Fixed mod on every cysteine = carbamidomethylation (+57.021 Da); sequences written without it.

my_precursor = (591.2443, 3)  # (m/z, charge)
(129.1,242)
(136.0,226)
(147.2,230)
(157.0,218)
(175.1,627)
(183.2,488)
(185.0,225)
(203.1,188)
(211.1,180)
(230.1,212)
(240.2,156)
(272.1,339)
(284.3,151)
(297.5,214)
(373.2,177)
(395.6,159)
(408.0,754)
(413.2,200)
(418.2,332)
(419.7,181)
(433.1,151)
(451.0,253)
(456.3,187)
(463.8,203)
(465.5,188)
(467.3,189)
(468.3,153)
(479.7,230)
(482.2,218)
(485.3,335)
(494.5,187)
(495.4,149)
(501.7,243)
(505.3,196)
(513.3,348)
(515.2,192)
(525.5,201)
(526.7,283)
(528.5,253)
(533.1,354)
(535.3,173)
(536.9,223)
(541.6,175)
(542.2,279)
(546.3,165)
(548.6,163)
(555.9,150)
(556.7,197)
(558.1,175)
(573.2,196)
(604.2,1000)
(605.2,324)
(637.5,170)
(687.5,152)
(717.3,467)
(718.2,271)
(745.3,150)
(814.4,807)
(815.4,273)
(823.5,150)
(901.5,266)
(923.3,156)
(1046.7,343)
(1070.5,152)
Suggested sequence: DSSDEAS[+79.9663]VSPIADNER, 75%; DSS[+79.9663]DEASVSPIADNER, 10%; DSSDEASVS[+79.9663]PIADNER, 10%
Source protein: Vacuolar protein 8 (VAC8, P39968)
Position in protein: 10-25
Taxon: Saccharomyces cerevisiae
Measured neutral mass: 1770.711 Da
Fragment annotation (top candidate): y1 at 175.1, b2-H2O at 185.0, b2 at 203.1, b3-H2O at 272.1, y7 2+ at 408.0, y3 at 418.2, b10 2+ at 528.5, y4 at 533.1, y10-H3PO4 2+ at 535.3, y5 at 604.2, y6 at 717.3, y6 isotope at 718.2, y7 at 814.4, y7 isotope at 815.4, y8 at 901.5

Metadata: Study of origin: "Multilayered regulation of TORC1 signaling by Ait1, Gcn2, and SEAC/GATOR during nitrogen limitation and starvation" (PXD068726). The origin of the sample is Saccharomyces cerevisiae. Digestion protease: trypsin. The instrument used was Orbitrap Fusion Lumos. Expect fragment mass errors of up to 0.5 m/z.